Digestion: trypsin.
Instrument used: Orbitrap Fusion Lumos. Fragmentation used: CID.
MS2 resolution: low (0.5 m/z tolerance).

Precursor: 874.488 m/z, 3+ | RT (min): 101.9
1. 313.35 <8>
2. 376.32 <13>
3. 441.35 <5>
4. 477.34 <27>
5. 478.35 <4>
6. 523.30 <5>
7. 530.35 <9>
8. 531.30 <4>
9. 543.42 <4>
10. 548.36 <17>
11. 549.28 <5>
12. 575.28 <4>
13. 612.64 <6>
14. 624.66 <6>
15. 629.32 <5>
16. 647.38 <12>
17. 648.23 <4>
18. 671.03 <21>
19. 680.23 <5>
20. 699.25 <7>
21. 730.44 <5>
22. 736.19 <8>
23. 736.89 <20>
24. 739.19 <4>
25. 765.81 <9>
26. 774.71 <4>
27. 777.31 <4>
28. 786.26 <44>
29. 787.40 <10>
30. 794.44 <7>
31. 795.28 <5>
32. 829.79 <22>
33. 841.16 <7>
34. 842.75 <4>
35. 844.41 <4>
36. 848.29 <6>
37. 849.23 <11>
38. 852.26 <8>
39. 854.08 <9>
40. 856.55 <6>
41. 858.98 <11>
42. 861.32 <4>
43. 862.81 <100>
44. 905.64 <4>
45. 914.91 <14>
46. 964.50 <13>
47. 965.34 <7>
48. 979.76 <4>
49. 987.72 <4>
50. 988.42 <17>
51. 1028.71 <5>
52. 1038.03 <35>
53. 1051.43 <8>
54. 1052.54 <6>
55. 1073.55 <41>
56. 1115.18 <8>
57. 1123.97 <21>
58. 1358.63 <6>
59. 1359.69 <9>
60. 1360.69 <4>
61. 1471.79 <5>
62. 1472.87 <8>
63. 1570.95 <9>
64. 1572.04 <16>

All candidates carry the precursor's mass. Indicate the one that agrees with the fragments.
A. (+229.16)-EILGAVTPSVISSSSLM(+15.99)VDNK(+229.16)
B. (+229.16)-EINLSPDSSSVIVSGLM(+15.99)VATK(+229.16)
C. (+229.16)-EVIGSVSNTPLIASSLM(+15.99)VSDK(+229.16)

Choice B, (+229.16)-EINLSPDSSSVIVSGLM(+15.99)VATK(+229.16). Tally of matched b and y ions: 5 for A, 12 for B and 3 for C.

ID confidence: 99%
Annotated peaks: 376.32 = y1 | 477.34 = y2 | 548.36 = y3 | 647.38 = y4 | 794.44 = y5 | 964.50 = y7 | 1051.43 = y8 | 699.25 = b4 | 1358.63 = b11 | 1471.79 = b12 | 736.89 = b12++ | 1570.95 = b13 | 829.79 = b14++ | 914.91 = b16++ | 988.42 = b17++ | 1038.03 = b18++ | 1073.55 = b19++ | 530.35 = y3-H2O | 629.32 = y4-H2O | 671.03 = b11-H2O++ | 849.23 = b15-H2O++ | 905.64 = b16-H2O++ | 1028.71 = b18-H2O++ | 786.26 = b13++ or b5 | 478.35 = y2 iso1 | 549.28 = y3 iso1 | 648.23 = y4 iso1 | 965.34 = y7 iso1 | 1052.54 = y8 iso1